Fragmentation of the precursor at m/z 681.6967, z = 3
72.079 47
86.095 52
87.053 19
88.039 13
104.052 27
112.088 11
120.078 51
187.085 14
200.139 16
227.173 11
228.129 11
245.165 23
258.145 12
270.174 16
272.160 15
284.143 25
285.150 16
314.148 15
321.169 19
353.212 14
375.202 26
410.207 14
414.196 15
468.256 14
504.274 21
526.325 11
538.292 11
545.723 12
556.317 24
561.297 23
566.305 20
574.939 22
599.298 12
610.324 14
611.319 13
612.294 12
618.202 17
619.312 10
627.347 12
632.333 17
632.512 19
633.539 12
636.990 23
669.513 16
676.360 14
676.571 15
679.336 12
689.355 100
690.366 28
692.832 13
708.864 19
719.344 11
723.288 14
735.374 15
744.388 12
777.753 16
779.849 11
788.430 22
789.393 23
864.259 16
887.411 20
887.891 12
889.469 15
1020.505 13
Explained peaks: y4 at 504.274; y5 at 561.297; y6 at 632.333; y7 at 689.355; y8 at 788.430; y9 at 889.469; y10 at 1020.505; y13 2+ at 708.864; y14 2+ at 744.388; b3 at 272.160; b7 at 627.347; y14-H2O 2+ at 735.374; b6-H2O at 538.292; b7-NH3 at 610.324; internal-TVG at 258.145; internal-APWI at 468.256; immonium V at 72.079; immonium L/I at 86.095; immonium D at 88.039; immonium M at 104.052; immonium R-NH3 at 112.088
Top hit: ASLANVAPWIMTVGAGTLDR
Confidence in the match: confident, 99%
Calculated monoisotopic mass: 2042.0619 Da
Precursor mass error: +3.1 ppm
Matched intensity: 40%
Cleavages seen: 10 of 19
Source protein: Subtilisin-like protease (L484_027403, W9R6D5)
Residues whose order the peaks leave open: A1-L3, A4-V6, P8-I10, T17-R20

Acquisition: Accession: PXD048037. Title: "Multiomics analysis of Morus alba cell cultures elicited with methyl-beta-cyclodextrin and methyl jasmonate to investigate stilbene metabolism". Sample: Morus alba. Morus alba cell suspension cultures were elicited with methyl-beta-cyclodextrin plus methyl jasmonate to study stilbene biosynthesis. Elicited and control cultures were sampled over a time course, and label-free proteomics was run at 24, 48 and 72 hours alongside RNA-seq used to reannotate the genome. The sample: material: suspension culture cells; extract: total protein, phenol extraction, tryptic digest; treatment: control (unelicited); time: 72 h. Proteins were digested with trypsin. The measurements used 6550 iFunnel Q-TOF LC/MS as the mass spectrometer and CID for fragmentation.